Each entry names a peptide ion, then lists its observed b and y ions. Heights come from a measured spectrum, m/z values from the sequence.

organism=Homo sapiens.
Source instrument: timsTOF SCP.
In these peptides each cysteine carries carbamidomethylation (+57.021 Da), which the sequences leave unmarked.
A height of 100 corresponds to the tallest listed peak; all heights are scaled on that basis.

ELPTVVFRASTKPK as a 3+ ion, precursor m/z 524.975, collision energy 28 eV
m=243.134 h=35 [b2], m=244.166 h=79 [y2], m=441.234 h=35 [b4], m=467.777 h=25 [y8^2], m=473.308 h=27 [y4], m=517.311 h=60 [y9^2], m=560.340 h=34 [y5], m=566.846 h=55 [y10^2]
m=617.369 h=100 [y11^2], m=665.896 h=46 [y12^2]

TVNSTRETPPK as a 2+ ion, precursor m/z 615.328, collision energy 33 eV
m=341.218 h=100 [y3], m=442.266 h=41 [y4], m=659.347 h=34 [b6], m=788.390 h=16 [b7], m=828.457 h=50 [y7], m=889.437 h=30 [b8], m=1029.532 h=35 [y9]

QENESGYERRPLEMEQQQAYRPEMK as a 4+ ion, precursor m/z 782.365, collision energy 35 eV
m=278.153 h=63 [y2], m=447.729 h=69 [y7^2], m=504.249 h=40 [y4], m=575.787 h=100 [y9^2], m=660.350 h=58 [y5], m=823.413 h=76 [y6], m=894.450 h=68 [y7], m=1022.509 h=7 [y8]
m=1052.971 h=50 [b17^2]

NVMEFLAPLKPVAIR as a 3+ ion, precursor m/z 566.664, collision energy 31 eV
m=214.119 h=79 [b2], m=474.202 h=45 [b4], m=482.819 h=100 [y9^2], m=555.361 h=70 [y5], m=612.895 h=35 [y11^2], m=677.416 h=29 [y12^2], m=683.456 h=57 [y6], m=742.937 h=51 [y13^2]
m=893.593 h=49 [y8], m=964.630 h=45 [y9]